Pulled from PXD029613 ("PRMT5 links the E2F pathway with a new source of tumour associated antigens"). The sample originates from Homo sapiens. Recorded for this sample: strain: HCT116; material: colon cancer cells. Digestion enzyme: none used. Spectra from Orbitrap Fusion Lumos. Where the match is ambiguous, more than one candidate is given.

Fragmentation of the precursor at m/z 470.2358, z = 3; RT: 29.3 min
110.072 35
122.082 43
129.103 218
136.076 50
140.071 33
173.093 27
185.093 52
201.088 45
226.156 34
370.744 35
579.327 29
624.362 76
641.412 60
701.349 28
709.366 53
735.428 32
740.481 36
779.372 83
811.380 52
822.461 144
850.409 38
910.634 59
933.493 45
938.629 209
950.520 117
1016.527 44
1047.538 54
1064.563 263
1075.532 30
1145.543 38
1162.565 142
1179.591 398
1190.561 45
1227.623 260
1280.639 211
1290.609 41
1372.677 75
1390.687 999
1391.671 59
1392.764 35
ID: QTDNQSRLQRY [99%]
Modifications: none | Precursor mass error: +0.1 ppm | Intensity explained: 40% | Bonds covered: 8 of 10 | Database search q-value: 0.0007 | Taxon: Homo sapiens | Precursor neutral mass: 1407.686 Da
Peak identities: imm(Y) = 136.076 | y4 = 579.327 | y5 = 735.428 | y6 = 822.461 | y7-NH3 = 933.493 | y7 = 950.520 | y8-NH3 = 1047.538 | y8 = 1064.563 | y9-NH3 = 1162.565 | y9 = 1179.591 | b10 = 1227.623 | y10 = 1280.639